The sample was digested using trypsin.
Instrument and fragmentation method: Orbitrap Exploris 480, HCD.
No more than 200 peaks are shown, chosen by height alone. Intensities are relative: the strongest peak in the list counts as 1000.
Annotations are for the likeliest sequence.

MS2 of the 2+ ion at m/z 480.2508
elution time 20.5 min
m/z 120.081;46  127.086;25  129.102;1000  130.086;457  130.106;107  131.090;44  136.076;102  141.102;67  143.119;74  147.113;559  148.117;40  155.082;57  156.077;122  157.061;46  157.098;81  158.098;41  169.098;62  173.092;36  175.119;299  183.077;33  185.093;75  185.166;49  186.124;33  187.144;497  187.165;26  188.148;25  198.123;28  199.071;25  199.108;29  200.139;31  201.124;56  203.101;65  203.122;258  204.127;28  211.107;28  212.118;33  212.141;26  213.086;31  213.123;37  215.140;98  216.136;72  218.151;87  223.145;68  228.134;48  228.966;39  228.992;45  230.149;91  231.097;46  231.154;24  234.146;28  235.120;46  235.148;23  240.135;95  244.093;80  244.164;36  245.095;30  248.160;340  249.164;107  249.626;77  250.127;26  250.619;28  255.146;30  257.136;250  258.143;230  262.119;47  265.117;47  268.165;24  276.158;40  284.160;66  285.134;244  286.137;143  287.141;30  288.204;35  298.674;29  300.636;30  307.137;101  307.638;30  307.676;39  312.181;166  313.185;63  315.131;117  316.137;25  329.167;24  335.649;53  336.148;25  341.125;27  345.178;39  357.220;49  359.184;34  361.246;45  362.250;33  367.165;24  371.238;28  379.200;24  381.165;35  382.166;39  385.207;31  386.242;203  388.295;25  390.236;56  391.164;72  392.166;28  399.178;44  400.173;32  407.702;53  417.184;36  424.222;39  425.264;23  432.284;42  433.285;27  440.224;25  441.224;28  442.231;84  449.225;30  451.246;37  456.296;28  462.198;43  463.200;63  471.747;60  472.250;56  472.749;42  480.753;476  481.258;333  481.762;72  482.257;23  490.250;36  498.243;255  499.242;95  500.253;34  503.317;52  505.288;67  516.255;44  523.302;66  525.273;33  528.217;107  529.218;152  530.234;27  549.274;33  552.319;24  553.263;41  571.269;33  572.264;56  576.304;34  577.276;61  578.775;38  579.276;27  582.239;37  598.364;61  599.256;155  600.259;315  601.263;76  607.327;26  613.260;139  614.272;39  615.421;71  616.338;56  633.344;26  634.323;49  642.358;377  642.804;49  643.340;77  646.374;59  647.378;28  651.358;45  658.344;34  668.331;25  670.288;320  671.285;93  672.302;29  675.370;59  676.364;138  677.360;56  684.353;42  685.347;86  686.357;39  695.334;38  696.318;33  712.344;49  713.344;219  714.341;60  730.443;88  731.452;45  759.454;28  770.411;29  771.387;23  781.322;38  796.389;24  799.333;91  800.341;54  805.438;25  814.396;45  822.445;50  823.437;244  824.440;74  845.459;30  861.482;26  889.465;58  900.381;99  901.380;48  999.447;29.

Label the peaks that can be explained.
120.081 F immonium; 129.102 y1-H2O; 130.086 y1-NH3; 130.106 y1-H2O M+1; 131.090 y1-NH3 M+1; 147.113 y1; 148.117 y1 M+1; 230.149 y2-H2O; 231.154 y2-H2O M+1; 248.160 y2; 249.164 y2 M+1; 257.136 a2; 285.134 b2; 315.131 NEA internal; 316.137 NEA internal M+1; 361.246 y3; 381.165 b3-H2O; 391.164 FNE internal; 392.166 FNE internal M+1; 399.178 b3; 432.284 y4; 462.198 FNEA internal; 528.217 b4; 582.239 b5-NH3; 599.256 b5; 658.344 y6-NH3; 675.370 y6; 712.344 b6; 822.445 y7

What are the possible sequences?
HFNEALTK
P(correct): 0.99

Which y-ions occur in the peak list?
y1, y2, y3, y4, y6 and y7.

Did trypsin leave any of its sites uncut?
No.